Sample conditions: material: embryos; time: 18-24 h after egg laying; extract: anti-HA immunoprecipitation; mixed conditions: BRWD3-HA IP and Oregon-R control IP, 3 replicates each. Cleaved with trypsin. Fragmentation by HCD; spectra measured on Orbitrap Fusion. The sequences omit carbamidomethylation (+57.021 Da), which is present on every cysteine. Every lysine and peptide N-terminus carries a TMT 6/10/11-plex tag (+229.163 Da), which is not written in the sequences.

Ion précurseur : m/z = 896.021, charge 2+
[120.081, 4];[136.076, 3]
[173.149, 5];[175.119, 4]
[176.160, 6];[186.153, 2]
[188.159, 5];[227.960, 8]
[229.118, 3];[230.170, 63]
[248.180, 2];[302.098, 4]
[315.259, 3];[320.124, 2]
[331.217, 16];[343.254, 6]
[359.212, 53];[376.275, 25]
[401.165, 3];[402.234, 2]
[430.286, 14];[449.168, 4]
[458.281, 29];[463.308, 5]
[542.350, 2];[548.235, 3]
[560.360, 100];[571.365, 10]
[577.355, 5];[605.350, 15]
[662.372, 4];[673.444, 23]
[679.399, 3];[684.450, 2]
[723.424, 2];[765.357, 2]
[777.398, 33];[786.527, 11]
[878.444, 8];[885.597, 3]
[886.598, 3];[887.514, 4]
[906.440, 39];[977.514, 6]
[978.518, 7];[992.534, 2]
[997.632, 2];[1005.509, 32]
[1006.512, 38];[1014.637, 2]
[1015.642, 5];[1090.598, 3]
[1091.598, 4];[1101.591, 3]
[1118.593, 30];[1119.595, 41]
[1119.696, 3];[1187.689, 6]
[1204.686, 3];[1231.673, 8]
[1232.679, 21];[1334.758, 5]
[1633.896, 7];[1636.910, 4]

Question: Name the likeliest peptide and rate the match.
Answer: {"EVFGDEVLLPSK": "99%"}

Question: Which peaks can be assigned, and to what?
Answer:
imm(F) 120.081
int EV 229.118
intact tag 230.170
int GDE 302.098
int FGD 320.124
a1 331.217
b1 359.212
y1 376.275
int GDEV 401.165
a2 430.286
int FGDE 449.168
b2 458.281
y2 463.308
y3-H2O 542.350
y3 560.360
a3 577.355
b3 605.350
b4 662.372
y4 673.444
b5 777.398
y5 786.527
a6 878.444
y6 885.597
y6 iso1 886.598
b6 906.440
a7 977.514
a7 iso1 978.518
b7 1005.509
b7 iso1 1006.512
y7 1014.637
a8 1090.598
a8 iso1 1091.598
b8 1118.593
b8 iso1 1119.595
b9 1231.673